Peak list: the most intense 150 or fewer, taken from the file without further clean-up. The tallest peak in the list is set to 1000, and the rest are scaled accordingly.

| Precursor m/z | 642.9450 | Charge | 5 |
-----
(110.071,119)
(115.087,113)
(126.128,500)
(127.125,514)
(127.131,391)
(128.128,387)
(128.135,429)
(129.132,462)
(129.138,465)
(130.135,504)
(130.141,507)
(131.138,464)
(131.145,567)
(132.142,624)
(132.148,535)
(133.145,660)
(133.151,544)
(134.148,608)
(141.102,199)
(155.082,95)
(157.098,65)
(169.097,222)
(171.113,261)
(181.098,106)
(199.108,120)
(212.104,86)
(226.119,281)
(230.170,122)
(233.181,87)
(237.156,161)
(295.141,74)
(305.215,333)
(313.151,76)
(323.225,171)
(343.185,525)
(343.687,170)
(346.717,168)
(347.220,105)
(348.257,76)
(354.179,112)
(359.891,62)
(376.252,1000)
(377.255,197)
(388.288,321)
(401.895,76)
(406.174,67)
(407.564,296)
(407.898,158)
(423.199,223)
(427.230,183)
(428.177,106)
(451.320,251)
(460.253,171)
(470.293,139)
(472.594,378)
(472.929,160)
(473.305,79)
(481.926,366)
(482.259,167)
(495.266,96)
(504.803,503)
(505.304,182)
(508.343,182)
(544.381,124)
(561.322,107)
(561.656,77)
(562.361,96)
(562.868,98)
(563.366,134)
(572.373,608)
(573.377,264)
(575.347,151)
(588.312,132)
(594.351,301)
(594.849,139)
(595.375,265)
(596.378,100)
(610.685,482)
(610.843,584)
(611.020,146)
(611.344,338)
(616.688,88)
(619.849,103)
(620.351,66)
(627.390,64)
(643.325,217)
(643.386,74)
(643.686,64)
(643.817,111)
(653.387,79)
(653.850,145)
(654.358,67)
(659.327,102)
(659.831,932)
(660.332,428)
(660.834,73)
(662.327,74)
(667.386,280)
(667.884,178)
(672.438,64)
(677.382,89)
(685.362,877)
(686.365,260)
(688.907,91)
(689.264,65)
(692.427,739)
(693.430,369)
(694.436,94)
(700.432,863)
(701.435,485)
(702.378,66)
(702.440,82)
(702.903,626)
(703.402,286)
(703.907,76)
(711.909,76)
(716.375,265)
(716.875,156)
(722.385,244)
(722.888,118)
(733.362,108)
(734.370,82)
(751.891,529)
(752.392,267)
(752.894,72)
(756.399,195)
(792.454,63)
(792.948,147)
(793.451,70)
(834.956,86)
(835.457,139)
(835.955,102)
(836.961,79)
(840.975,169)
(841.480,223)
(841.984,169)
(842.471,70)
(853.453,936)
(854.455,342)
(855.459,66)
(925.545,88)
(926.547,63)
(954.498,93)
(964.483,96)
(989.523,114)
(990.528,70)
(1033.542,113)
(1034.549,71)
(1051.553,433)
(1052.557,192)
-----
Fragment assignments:
y1 451.320
y2 508.343
y3 595.375
y4 692.427
y4++ 346.717
y5++ 562.868
y6++ 627.390
y10++ 792.454
y11++ 840.975
b1 376.252
b2 473.305
b3 572.373
b4 700.432
b6 925.545
a1 348.257
a3 544.381
a4 672.438
internal-PGG 212.104
internal-APG 226.119
internal-PGGT 313.151
internal-QPQ 354.179
internal-PGGTD 428.177
internal-DEK[+304.2071] 677.382
internal-PQQS[+79.9663]PA 689.264
cleaved tag 305.215
reporter ion 126.128
reporter ion 127.125
reporter ion 127.131
reporter ion 128.128
reporter ion 128.135
reporter ion 129.132
reporter ion 129.138
reporter ion 130.135
reporter ion 130.141
reporter ion 131.138
reporter ion 131.145
reporter ion 132.142
reporter ion 132.148
reporter ion 133.145
reporter ion 133.151
reporter ion 134.148
y4++ isotope 347.220
b1 isotope 377.255
y5++ isotope 563.366
b3 isotope 573.377
y3 isotope 596.378
y4 isotope 693.430
y4 2nd isotope 694.436
b4 isotope 701.435
b4 2nd isotope 702.440
y11++ isotope 841.480
y11++ 2nd isotope 841.984
b6 isotope 926.547
Sequence: [+304.2071]-APVQPQQS[+79.9663]PAAAPGGTDEK[+304.2071]PSGK[+304.2071], 0.99
Mods: a TMTpro tag on the N-terminus, phosphorylation on S8, a TMTpro tag on K19 and a TMTpro tag on K23
Molecular formula: C118[13C]21H228N31[15N]6O46P
Precursor mass error: -0.5 ppm
Cleavages seen: 13 of 22
Protein's organism: Homo sapiens
Residues whose order the peaks leave open: P5-Q6, Q7-A12, G14-D17

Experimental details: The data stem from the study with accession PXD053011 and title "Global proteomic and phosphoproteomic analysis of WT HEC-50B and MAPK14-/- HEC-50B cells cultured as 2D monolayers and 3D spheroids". Biological source: Homo sapiens. Sample conditions: strain: HEC-50B; material: cells; time: 12 days culture; extract: phosphopeptides (Fe-NTA enrichment); mixed conditions: wild type and MAPK14 knockout, 2D monolayer and 3D spheroid; fraction: 3. Peptides were generated by digestion with trypsin. Acquisition details: instrument Orbitrap Exploris 480, fragmentation HCD.